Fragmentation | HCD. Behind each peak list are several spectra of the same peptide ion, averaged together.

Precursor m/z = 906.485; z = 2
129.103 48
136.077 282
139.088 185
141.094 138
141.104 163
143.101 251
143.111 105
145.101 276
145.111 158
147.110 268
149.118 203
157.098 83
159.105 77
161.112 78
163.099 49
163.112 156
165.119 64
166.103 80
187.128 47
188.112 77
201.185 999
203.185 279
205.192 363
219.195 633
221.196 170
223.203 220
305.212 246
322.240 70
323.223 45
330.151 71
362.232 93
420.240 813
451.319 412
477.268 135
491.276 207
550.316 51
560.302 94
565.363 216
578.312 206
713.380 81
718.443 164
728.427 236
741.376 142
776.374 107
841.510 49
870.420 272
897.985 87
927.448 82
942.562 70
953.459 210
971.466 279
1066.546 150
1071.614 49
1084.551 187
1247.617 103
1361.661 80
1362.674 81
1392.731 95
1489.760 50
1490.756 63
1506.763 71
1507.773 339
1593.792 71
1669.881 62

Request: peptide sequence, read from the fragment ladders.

In neutral form, the 2+ precursor at m/z 906.485 has a mass of 1810.955 Da.

From a start of water plus a proton (19.018), the y ions read from the C-terminal end:
y1 451.319: +432.301 = K(+304.21)
y2 565.363: +114.044 = N
y3 728.427: +163.064 = Y
y4 841.510: +113.083 = L/I
y5 942.562: +101.052 = T
y6 1071.614: +129.052 = E
y 1392.731: +321.117 = an unresolved gap
Remaining mass between the last y ion and MH+: 419.23 = D with the terminal +304.21

The b-ion series, read from the N-terminus, with a start of 1.007 (one proton):
b1 420.240: +419.233 = D with the terminal +304.21
b2 477.268: +57.028 = G
b3 578.312: +101.044 = T
b4 741.376: +163.064 = Y
b5 870.420: +129.044 = E
b6 971.466: +101.046 = T
b7 1084.551: +113.085 = L/I
b8 1247.617: +163.066 = Y
b9 1361.661: +114.044 = N
How far from the last b ion to MH+ minus water? 432.29 = K(+304.21)

Peptide match [iTRAQ8plex]-DGTYETIYNK[iTRAQ8plex]; calc. mass 1810.956 Da. The masses do not tell L from I, so that choice is not read from the ladders.

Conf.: 99%
Fragment assignments: imm. Y (136.077) | whole tag (305.212) | b1 (420.240) | y1 (451.319) | b2 (477.268) | a3 (550.316) | b3-H2O (560.302) | y2 (565.363) | b3 (578.312) | a4 (713.380) | y3 (728.427) | b4 (741.376) | y4 (841.510) | b5 (870.420) | prec-NH3^2 (897.985) | y5 (942.562) | b6-H2O (953.459) | b6 (971.466) | b7-H2O (1066.546) | y6 (1071.614) | b7 (1084.551) | b8 (1247.617) | b9 (1361.661) | b9 13C (1362.674) | y9 (1392.731)